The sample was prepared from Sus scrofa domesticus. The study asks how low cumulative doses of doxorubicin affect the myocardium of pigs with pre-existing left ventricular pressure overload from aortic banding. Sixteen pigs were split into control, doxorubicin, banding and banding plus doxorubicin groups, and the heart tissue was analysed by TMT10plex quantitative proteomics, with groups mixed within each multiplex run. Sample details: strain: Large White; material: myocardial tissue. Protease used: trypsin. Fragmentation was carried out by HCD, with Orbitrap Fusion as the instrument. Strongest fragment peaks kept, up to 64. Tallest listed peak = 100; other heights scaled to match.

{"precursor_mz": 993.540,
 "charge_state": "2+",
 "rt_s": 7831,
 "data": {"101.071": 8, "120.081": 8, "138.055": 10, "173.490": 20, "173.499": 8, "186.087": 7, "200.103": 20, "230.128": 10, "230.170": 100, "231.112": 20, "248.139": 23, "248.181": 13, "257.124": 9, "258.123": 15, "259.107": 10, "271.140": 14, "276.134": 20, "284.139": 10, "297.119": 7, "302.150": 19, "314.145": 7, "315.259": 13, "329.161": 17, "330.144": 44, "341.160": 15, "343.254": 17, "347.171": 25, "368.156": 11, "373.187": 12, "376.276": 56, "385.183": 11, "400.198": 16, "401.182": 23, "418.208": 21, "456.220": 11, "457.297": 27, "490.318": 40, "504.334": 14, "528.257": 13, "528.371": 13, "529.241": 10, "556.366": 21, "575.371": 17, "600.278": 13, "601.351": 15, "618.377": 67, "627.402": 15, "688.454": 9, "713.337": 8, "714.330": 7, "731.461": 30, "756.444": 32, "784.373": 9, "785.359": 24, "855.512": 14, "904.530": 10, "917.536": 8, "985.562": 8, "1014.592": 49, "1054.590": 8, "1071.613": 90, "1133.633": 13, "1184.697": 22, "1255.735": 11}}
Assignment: QFAAQANAIGPWIQNK(tmt) (confidence 99%)
Calculated mass: 1985.0686 Da; Matched intensity: 71%; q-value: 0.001; Protein: Actinin alpha 2 (ACTN2, A0A8D1QD64); Residues: 641-656; Taxon: Sus scrofa; Precursor neutral mass: 1985.065 Da; Residues the ladder does not order: Q1-F2, Q5-N7
Fragment assignments:
- a(1), 101.071
- immonium F, 120.081
- int(AN), 186.087
- int(AQ), 200.103
- tag ion, 230.170
- a(2), 248.139
- int(ANA), 257.124
- b(2)-18, 258.123
- b(2)-17, 259.107
- int(AAQ), 271.140
- b(2), 276.134
- int(PW), 284.139
- int(QAN), 314.145
- b(3)-18, 329.161
- b(3)-17, 330.144
- int(GPW), 341.160
- b(3), 347.171
- y(1), 376.276
- int(AQAN), 385.183
- b(4)-18, 400.198
- b(4)-17, 401.182
- b(4), 418.208
- y(2), 490.318
- b(5)-18, 528.257
- b(5)-17, 529.241
- b(6)-17, 600.278
- y(3)-17, 601.351
- y(3), 618.377
- b(7)-18, 713.337
- y(4), 731.461
- b(8)-18, 784.373
- b(8)-17, 785.359
- y(5), 917.536
- y(6), 1014.592
- y(7)-17, 1054.590
- y(7), 1071.613
- y(8), 1184.697
- y(9), 1255.735